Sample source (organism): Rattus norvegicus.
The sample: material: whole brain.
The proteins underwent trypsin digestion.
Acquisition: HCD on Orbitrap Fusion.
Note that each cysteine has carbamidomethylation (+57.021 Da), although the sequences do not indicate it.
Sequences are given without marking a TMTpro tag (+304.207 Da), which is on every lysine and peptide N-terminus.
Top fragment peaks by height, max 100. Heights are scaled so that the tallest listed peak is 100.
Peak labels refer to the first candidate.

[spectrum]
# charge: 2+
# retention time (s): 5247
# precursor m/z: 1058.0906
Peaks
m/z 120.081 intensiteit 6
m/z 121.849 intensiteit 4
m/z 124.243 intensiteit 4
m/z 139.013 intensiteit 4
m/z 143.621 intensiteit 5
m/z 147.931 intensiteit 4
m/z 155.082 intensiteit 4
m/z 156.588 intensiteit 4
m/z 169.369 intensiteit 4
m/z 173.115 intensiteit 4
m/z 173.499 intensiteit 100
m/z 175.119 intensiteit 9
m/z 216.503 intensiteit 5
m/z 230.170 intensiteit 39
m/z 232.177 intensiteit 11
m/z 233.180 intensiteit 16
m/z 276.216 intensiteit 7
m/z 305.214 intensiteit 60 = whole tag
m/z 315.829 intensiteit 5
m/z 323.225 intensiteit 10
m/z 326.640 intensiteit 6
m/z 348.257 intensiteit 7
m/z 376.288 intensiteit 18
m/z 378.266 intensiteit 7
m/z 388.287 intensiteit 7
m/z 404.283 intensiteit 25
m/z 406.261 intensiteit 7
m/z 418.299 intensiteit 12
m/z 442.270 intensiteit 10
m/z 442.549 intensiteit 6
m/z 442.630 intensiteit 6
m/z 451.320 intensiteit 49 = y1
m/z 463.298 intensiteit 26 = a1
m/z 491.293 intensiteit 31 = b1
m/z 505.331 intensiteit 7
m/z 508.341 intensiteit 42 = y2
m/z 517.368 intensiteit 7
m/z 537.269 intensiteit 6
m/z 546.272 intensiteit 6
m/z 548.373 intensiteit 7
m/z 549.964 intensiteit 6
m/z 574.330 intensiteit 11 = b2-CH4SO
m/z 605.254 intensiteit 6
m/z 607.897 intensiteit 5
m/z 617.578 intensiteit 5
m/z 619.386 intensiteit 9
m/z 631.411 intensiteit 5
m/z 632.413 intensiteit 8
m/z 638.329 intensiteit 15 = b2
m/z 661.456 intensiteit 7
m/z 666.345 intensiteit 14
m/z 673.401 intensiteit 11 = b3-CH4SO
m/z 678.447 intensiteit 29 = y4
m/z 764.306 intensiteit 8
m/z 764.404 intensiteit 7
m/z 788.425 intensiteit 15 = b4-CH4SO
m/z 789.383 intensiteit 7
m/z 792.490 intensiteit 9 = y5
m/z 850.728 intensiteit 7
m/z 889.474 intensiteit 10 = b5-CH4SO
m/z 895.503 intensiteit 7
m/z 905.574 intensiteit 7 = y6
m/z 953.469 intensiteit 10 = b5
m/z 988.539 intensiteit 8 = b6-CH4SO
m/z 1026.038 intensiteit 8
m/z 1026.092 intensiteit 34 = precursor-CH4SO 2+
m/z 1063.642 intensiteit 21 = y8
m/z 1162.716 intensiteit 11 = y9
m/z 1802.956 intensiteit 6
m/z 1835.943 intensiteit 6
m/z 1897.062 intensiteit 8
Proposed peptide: WM(ox)VDTVGTLNGLGK (prob. 99%)
Formula: C82[13C]14H157N19[15N]4O27S | Theoretical neutral mass: 2114.1691 Da | Mass error: -1.2 ppm | Intensity explained: 44% | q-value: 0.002 | From protein: Solute carrier family 7, member 14 (Slc7a14, D3ZSU3) | Organism: Rattus norvegicus | Measured neutral mass: 2114.167 Da | Order not shown by the fragments: V3-T5, G7-T8, G11-L12